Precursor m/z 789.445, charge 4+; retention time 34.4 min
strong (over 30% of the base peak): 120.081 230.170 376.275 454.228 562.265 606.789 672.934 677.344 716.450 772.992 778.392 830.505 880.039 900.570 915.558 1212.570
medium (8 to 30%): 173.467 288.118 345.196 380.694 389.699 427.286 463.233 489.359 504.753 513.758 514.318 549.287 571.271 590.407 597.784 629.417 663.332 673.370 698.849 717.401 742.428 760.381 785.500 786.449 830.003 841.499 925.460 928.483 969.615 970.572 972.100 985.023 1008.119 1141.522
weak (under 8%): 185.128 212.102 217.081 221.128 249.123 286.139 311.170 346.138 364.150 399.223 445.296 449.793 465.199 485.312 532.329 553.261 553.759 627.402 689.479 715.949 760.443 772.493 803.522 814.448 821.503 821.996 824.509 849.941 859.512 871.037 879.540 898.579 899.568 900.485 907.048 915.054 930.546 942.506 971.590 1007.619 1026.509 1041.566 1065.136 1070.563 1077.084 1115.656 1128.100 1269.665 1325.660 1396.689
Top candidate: (+229.16)-N(+0.98)GFQTFTDALAVDLSSK(+229.16)PNVTIK(+229.16)
Confidence: confident
PTMs: a TMT 6/10/11-plex tag on the N-terminus, deamidation on N1, a TMT 6/10/11-plex tag on K17 and a TMT 6/10/11-plex tag on K23
Calculated mass: 3153.7530 Da
Cleavages seen: 21 of 22
Protein match: Amine oxidase domain-containing protein (CTHT_0057670, G0SCL6)
Residues: 347-369
Species: Chaetomium thermophilum
Precursor neutral mass: 3153.751 Da
Residues the ladder does not order: G2-F3
Fragment annotation: 120.081: imm(F) | 185.128: int. AL | 212.102: int. PN | 217.081: int. TD | 221.128: int. TF-CO | 230.170: whole tag | 249.123: int. TF | 286.139: int. AVD | 288.118: int. TDA | 311.170: int. PNV | 345.196: b1 | 346.138: int. FTD-H2O | 364.150: int. FTD | 376.275: y1 | 399.223: int. LAVD | 427.286: int. SK(+229.16)-H2O | 445.296: int. SK(+229.16) | 465.199: int. TFTD | 489.359: y2 | 514.318: int. SSK(+229.16)-H2O | 532.329: int. SSK(+229.16) | 549.287: b3 | 590.407: y3 | 629.417: y7++ | 672.934: y8++ | 677.344: b4 | 689.479: y4 | 716.450: y9++ | 760.381: b5-H2O | 772.992: y10++ | 778.392: b5 | 803.522: y5 | 821.503: y11-H2O++ | 821.996: y11-NH3++ | 830.505: y11++ | 871.037: y12-H2O++ | 880.039: y12++ | 900.570: y6 | 907.048: y13-NH3++ | 915.558: y13++ | 925.460: b6 | 972.100: y14++ | 1007.619: y15++ | 1008.119: y15++ isotope | 1026.509: b7 | 1065.136: y16++ | 1115.656: y17++ | 1128.100: b17++ | 1212.570: b9 | 1325.660: b10 | 1396.689: b11

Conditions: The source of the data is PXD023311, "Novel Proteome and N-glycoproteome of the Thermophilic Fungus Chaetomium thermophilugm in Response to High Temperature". Biological source: Thermochaetoides thermophila. Digestion of the proteins employed trypsin. Setup: Q Exactive Plus, HCD.